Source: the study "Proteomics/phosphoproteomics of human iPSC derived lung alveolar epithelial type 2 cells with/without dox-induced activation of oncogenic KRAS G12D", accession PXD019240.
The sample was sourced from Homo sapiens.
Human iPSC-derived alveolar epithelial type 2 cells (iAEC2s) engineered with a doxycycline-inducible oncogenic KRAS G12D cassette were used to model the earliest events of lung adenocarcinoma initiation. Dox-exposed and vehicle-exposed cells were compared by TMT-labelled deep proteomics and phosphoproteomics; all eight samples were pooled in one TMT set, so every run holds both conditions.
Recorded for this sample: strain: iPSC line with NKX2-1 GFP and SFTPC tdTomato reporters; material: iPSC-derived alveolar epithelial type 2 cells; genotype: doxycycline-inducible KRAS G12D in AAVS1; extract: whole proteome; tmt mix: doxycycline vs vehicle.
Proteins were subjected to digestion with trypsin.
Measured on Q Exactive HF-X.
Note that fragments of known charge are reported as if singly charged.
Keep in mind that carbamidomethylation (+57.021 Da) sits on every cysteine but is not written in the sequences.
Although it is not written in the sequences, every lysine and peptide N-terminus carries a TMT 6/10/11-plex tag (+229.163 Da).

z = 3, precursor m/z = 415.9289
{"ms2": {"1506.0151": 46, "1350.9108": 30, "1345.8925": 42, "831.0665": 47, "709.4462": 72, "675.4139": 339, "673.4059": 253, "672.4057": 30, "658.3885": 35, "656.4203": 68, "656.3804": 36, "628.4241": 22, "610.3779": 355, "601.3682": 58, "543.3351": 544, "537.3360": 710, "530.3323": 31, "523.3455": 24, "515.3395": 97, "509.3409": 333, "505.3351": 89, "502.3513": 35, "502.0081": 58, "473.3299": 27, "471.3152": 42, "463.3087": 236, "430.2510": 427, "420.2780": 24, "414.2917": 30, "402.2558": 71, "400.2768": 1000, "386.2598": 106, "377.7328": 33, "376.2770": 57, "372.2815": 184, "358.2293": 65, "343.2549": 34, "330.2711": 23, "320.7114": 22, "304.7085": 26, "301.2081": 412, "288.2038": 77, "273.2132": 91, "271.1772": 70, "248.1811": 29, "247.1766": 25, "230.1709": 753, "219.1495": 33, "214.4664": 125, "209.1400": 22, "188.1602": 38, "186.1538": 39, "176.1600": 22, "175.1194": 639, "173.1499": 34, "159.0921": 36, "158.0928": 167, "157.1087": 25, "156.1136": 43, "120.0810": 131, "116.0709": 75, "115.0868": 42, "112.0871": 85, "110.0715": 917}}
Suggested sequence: AVHVFKS
Match confidence: strong, 95%
Other candidates: none close
Modifications: only the fixed ones; Formula: C53[13C]8H98N12[15N]2O13; Monoisotopic mass: 1244.7647 Da; Mass error: +0.1 ppm; Intensity explained: 55%; Cleavages seen: 5 of 6; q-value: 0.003; From protein: E3 ubiquitin-protein ligase RNF34 (RNF34, Q969K3); Organism: Homo sapiens
Labelled peaks: 400.2768 (b2) | 110.0715 (imm(H)) | 230.1709 (cleaved tag) | 537.3360 (b3) | 301.2081 (b1) | 610.3779 (y3) | 509.3409 (a3) | 463.3087 (y2) | 372.2815 (a2) | 120.0810 (imm(F)) | 273.2132 (a1) | 505.3351 (internal FK) | 709.4462 (y4)